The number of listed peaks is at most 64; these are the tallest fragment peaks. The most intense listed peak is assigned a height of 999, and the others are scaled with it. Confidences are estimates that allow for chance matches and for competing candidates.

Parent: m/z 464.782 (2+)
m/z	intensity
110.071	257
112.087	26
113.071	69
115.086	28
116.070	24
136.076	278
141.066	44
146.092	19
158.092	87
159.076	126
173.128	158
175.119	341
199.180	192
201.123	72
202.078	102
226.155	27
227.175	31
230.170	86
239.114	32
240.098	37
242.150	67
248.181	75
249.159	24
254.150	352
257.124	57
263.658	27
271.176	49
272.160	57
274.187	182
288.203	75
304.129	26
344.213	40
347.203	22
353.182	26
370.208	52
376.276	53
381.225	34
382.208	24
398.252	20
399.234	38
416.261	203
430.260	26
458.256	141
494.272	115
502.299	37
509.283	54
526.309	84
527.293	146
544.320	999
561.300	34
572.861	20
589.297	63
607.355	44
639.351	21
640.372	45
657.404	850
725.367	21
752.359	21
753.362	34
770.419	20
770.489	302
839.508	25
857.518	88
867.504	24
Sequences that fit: {"ASLIQQIR": "99%"}
Mods: none
Elemental formula: C40H73N13O12
Explained intensity: 68%
Bonds covered: 7 of 7
Order not fixed by the main ion series: none
Matched peaks: 112.087 -> immonium R-NH3, 141.066 -> b2-H2O, 158.092 -> y1-NH3, 159.076 -> b2, 173.128 -> int(SL-CO), 175.119 -> y1, 199.180 -> int(LI-CO), 201.123 -> int(SL), 227.175 -> int(LI), 242.150 -> int(IQ), 254.150 -> b3-H2O, 257.124 -> int(QQ), 271.176 -> y2-NH3, 272.160 -> b3, 288.203 -> y2, 370.208 -> int(IQQ), 398.252 -> y3-H2O, 399.234 -> y3-NH3, 416.261 -> y3, 526.309 -> y4-H2O, 527.293 -> y4-NH3, 544.320 -> y4, 640.372 -> y5-NH3, 657.404 -> y5, 770.489 -> y6, 839.508 -> y7-H2O, 857.518 -> y7

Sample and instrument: Sample: Chryseobacterium sp. P567. Conditions of this sample: strain: WX1; material: cells; time: 24 h; medium: doxycycline degradation medium. Proteins were proteolysed with trypsin. Instrument: Orbitrap Exploris 480; fragmentation: HCD.